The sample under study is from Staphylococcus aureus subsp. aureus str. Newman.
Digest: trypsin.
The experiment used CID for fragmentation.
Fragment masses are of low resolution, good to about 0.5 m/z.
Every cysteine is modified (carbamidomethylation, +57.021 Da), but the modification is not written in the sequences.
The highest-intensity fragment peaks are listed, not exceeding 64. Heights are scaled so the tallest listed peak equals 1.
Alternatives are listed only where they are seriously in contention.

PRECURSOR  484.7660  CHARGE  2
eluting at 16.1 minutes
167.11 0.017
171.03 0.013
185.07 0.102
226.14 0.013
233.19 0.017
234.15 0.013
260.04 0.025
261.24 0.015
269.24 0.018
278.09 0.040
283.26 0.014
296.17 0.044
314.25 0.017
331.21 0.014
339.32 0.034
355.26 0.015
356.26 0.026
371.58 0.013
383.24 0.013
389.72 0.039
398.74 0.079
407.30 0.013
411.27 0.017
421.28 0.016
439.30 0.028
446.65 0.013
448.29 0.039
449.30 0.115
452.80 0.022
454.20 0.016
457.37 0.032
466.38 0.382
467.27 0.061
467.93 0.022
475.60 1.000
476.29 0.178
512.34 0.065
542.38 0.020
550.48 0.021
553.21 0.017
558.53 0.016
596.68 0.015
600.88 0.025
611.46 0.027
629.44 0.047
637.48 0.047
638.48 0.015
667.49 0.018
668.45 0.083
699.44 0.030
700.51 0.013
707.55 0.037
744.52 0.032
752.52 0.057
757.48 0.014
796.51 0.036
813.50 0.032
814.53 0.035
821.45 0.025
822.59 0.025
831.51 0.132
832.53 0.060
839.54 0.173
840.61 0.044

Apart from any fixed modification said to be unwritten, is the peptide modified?
Yes, this peptide carries a heavy SILAC label on K10.

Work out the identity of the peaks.
512.34  y5
668.45  y7 +GV
449.30  y9^2+ +TQ
457.37  b5
629.44  b7 +TA
814.53  b9 +QG
439.30  b5-H2O
475.60  parent-H2O^2+

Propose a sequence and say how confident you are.
ATQGVTAQGK(+8) - 99%

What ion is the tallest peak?
That's parent-H2O^2+ at m/z 475.60, in other words the whole peptide after loss of water.

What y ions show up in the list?
y5, y7 and y9.

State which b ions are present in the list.
b5, b7 and b9.

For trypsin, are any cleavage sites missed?
Zero missed sites.